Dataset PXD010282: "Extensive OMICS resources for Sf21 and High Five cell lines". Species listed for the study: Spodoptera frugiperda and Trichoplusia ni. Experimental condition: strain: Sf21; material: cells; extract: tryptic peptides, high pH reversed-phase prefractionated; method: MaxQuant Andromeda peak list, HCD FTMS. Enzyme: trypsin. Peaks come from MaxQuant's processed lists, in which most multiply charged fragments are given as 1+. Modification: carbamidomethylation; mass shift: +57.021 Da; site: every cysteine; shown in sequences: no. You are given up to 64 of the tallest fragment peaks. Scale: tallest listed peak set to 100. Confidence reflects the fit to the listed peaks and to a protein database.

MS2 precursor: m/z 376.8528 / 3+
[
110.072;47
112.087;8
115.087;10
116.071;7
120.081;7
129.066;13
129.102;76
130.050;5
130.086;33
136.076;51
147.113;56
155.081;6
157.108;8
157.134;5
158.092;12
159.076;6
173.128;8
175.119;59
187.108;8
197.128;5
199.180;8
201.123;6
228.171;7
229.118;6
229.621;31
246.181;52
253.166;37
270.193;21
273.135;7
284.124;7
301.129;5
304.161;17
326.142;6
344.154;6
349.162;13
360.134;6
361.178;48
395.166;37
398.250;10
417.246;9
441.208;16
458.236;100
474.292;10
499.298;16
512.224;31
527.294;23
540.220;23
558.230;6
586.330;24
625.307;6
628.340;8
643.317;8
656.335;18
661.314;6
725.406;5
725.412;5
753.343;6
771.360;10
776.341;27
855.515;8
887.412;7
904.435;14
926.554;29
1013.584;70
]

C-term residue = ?
R (arginine).

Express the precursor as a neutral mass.
Neutral mass = 3 × (m/z − 1.00728) = 1127.537 Da.

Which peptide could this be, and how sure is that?
1) EQHYLPGER 0.99

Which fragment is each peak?
175.119 is y1, 304.161 is y2, 458.236 is y4, 229.621 is y4 2+, 395.166 is b3, 558.230 is b4, 157.108 is y1-H2O, 158.092 is y1-NH3, 344.154 is y3-NH3, 441.208 is y4-NH3, 540.220 is b4-H2O, 284.124 is int(PGE), 110.072 is imm H, 112.087 is imm R-NH3, 136.076 is imm Y

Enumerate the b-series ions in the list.
b3 and b4.